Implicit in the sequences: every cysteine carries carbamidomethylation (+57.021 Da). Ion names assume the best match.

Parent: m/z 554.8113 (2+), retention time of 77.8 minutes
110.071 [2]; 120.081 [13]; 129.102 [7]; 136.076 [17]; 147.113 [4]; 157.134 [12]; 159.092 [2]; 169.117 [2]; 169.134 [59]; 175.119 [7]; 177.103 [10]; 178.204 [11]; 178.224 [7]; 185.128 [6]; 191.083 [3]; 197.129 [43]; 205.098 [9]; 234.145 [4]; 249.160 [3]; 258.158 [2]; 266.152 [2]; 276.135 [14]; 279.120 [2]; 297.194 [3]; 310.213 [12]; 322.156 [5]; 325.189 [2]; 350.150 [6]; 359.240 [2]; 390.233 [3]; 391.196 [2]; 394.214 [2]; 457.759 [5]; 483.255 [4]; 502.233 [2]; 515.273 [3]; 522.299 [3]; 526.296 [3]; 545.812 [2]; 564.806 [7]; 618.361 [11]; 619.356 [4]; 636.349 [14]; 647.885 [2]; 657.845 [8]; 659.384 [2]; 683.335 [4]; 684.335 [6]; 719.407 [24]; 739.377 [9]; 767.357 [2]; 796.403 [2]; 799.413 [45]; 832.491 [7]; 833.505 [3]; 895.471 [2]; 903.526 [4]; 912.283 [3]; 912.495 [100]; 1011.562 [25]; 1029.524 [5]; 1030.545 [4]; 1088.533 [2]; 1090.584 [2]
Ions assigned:
m/z 136.076: imm. Y
m/z 157.134: internal LA-CO
m/z 169.134: a2
m/z 175.119: y1
m/z 185.128: internal LA
m/z 197.129: b2
m/z 310.213: b3
m/z 359.240: y3
m/z 391.196: internal LYN
m/z 522.299: y4
m/z 545.812: precursor-H2O++
m/z 636.349: y5
m/z 799.413: y6
m/z 895.471: y7-NH3
m/z 912.495: y7
m/z 1011.562: y8
Sequence: PVLYNYLAR
ID confidence: 99%
Formula: C53H81N13O13
Precursor mass error: +0.3 ppm
Intensity explained: 59%
Residues the ladder does not order: L7-A8

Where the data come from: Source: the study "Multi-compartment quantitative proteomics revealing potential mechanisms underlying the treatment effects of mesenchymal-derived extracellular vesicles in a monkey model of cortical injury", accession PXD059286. Sample from Macaca mulatta. High Select depletion of abundant plasma proteins, detergent-cocktail extraction, precipitation and on-pellet trypsin digestion (SEPOD); nano-LC on 65 cm CSH C18 column, 180 min gradient, Orbitrap Fusion Lumos DDA, 240k MS1, HCD MS2 in Orbitrap. Conditions of this sample: material: depleted plasma; health: cortical injury of primary motor cortex; time: 14 days after injury (before second infusion). Cleavage enzyme: trypsin. These are HCD spectra acquired on Orbitrap Fusion Lumos.